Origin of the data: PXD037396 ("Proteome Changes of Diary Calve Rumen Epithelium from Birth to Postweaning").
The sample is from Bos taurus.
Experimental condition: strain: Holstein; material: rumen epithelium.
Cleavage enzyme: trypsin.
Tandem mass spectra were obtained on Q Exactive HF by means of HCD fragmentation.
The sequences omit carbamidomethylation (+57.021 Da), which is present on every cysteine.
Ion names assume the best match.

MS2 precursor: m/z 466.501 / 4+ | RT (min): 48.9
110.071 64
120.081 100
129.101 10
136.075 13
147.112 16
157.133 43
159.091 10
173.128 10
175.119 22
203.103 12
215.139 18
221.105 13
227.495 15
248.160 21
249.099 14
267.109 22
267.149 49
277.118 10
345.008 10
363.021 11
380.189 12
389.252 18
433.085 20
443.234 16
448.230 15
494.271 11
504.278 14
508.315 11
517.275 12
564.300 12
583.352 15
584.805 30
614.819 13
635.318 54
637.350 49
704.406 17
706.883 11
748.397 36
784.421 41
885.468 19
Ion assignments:
ion	m/z
Imm-H	110.07
a2	157.13
y1	175.12
y3	389.25
y7++	443.23
y4	504.28
y13+++	517.28
y9++	564.30
y10++	614.82
y5	635.32
y12++	706.88
y6	748.40
y7	885.47
Shortlist:
#1 ALEHALTLEHIMDLTR (confidence 0.99)
Modified residues: none
Elemental formula: C81H135N23O25S
Cleavages seen: 10 of 15
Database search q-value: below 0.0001
Species: Bos taurus